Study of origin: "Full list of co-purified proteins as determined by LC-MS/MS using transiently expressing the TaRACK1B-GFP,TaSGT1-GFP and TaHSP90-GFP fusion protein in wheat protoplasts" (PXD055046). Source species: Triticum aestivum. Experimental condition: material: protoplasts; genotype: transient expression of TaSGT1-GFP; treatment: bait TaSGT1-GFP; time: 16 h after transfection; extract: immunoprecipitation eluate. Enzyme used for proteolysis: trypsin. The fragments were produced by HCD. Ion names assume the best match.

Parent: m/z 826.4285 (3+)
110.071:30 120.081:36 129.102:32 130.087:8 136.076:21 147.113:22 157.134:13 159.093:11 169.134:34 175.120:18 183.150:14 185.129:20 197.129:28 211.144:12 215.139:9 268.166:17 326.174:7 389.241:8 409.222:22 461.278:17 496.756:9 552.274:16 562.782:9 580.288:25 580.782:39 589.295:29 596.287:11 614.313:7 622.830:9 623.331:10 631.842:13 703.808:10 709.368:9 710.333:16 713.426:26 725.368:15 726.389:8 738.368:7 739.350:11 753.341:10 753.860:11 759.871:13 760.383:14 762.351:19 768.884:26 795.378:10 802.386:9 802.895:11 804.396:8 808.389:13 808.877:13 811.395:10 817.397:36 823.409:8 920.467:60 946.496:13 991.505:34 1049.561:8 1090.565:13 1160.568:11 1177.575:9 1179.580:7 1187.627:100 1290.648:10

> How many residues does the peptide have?
Residues: 21.

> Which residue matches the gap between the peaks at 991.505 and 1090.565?
A residue mass of 99.068, that of valine (V), matches the observed gap of 99.060.

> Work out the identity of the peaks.
y1: 175.120
y3: 409.222
y5: 710.333
y6: 823.409
y7: 920.467
y8: 991.505
y9: 1090.565
y10: 1187.627
b6: 726.389
b8²⁺: 496.756
b10: 1177.575
b10²⁺: 589.295
b11: 1290.648
y18-NH3²⁺: 1049.561
b5-NH3: 596.287
b6-NH3: 709.368
b9-NH3²⁺: 552.274
b10-NH3: 1160.568
b10-H2O²⁺: 580.288
b10-NH3²⁺: 580.782
int. PV-CO: 169.134
int. IP-CO: 183.150
int. PV: 197.129
int. IP: 211.144
int. GIP: 268.166
Imm-H: 110.071
Imm-F: 120.081
Imm-W: 159.093

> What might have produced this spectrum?
- QSFHILHEQGIPVAPLWDSFR: 0.99

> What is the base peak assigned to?
The peak at m/z 1187.627 is the ion y10, which here means the last 10 residues (PVAPLWDSFR), charge 1+.

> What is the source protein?
CBS domain-containing protein (CFC21_053971, A0A9R1GC76), residues 195 to 215 (other genes whose proteins hold it: 3).